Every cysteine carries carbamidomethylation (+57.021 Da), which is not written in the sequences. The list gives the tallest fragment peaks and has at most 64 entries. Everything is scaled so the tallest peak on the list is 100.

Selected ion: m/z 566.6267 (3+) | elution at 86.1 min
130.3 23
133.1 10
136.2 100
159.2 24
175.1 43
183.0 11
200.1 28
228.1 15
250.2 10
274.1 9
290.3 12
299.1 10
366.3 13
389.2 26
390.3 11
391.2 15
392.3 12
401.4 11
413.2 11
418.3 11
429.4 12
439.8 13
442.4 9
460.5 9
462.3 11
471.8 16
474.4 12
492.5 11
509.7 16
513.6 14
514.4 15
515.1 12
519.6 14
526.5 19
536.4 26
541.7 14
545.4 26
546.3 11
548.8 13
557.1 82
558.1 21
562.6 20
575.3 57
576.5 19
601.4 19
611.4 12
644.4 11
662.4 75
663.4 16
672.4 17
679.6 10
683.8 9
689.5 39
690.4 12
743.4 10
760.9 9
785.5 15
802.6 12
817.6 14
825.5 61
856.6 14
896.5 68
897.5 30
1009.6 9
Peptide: AQVLNYLAYSWVDR
Probability correct: 99%
Elemental formula: C79H116N20O22
Precursor error: +0.6 ppm
Bond coverage: 11 of 13
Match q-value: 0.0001
Stretches of unproven order: A1-Q2, L4-N5
Matched peaks: 136.2 imm Y | 159.2 imm W | 175.1 y1 | 200.1 b2 | 290.3 y2 | 299.1 b3 | 389.2 y3 | 526.5 b5 | 562.6 b10(2+) | 575.3 y4 | 662.4 y5 | 663.4 y5 isotope | 672.4 b6-NH3 | 689.5 b6 | 690.4 b6 isotope | 802.6 b7 | 825.5 y6 | 896.5 y7 | 897.5 y7 isotope | 1009.6 y8

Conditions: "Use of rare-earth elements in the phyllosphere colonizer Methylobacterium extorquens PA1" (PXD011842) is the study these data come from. Sample from Methylorubrum extorquens PA1. The sample: strain: PA1; material: bacterial cells; setting: in planta (Arabidopsis thaliana phyllosphere). Digestion: trypsin. How were the spectra acquired? On Orbitrap Fusion, using HCD. MS2 resolution: low (0.5 m/z tolerance).